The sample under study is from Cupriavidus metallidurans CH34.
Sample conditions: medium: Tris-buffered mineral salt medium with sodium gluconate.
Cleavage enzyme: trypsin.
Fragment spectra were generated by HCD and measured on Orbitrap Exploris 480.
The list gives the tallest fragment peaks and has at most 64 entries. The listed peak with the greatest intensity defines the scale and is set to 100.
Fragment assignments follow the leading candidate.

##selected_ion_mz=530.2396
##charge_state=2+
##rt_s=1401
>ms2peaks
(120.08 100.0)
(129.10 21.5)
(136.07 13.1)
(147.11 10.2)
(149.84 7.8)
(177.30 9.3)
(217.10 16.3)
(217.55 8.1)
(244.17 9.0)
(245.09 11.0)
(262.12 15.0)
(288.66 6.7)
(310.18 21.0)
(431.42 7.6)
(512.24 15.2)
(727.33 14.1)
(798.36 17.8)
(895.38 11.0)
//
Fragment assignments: 120.08: F immonium; 129.10: y1-H2O; 136.07: Y immonium; 147.11: y1; 245.09: b2-NH3; 262.12: b2; 310.18: y2; 512.24: y4; 727.33: y6; 798.36: y7; 895.38: y8-NH3
Suggested sequence: FNASQSDYK
Confidence: near certain, 99%
Modified residues: none; Molecular formula: C46H66N12O17; Precursor error: -2.1 ppm; Bonds covered: 5 of 8; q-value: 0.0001; Measured neutral mass: 1058.465 Da; Stretches of unproven order: F1-N2, S4-Q5, S6-D7